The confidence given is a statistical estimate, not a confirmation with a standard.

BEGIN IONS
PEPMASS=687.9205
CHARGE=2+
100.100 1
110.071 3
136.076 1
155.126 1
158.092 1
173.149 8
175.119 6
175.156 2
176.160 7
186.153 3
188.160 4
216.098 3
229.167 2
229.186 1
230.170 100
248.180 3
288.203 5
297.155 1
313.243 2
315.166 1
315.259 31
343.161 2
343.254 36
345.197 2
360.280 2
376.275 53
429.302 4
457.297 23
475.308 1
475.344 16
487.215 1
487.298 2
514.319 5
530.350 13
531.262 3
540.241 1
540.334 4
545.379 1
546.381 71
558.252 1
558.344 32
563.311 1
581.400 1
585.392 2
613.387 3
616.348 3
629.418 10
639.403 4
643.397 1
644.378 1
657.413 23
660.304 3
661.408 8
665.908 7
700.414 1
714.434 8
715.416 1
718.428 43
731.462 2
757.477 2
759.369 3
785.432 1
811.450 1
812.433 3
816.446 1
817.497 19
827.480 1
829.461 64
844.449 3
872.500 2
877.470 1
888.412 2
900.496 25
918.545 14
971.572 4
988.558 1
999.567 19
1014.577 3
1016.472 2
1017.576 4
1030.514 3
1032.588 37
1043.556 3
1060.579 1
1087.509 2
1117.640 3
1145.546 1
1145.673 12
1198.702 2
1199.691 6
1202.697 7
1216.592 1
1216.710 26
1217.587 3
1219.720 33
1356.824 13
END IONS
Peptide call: [TMT6plex]-INTVGDAVK[TMT6plex]
Reliability: 0.99
Modified residues: a TMT 6/10/11-plex tag on the N-terminus and a TMT 6/10/11-plex tag on K9 | Calculated monoisotopic mass: 1373.8284 Da | Precursor mass error: -1.4 ppm | Bond coverage: 8 of 8 | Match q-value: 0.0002 | Organism: Staphylococcus aureus
Explained peaks: cleaved tag = 230.170, y3 = 546.381, b6 = 829.461, y1 = 376.275, y5 = 718.428, y8 = 1032.588, b1 = 343.254, b3 = 558.344, a1 = 315.259, b7 = 900.496, b4 = 657.413, b2 = 457.297, y6 = 817.497, b8 = 999.567, y2 = 475.344, y7 = 918.545, a3 = 530.350, a4 = 629.418, y4 = 661.408, b5 = 714.434, b3-H2O = 540.334, a2 = 429.302, b4-H2O = 639.403, a8 = 971.572, b6-NH3 = 812.433, y8-H2O = 1014.577, int NT = 216.098, a7 = 872.500, int VGDA = 343.161, int NTV-H2O = 297.155, y4-NH3 = 644.378, int NTV = 315.166, y5-H2O = 700.414, b6-H2O = 811.450, y4-H2O = 643.397

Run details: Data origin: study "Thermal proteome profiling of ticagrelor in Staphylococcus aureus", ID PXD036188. Source organism: Staphylococcus aureus. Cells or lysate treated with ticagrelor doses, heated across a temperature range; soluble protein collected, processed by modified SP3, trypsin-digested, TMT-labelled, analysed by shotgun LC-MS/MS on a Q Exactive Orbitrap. The sample: tmt mix: ticagrelor doses and temperatures (2D thermal proteome profiling). Cleaved with trypsin. Tandem mass spectra were obtained on Q Exactive.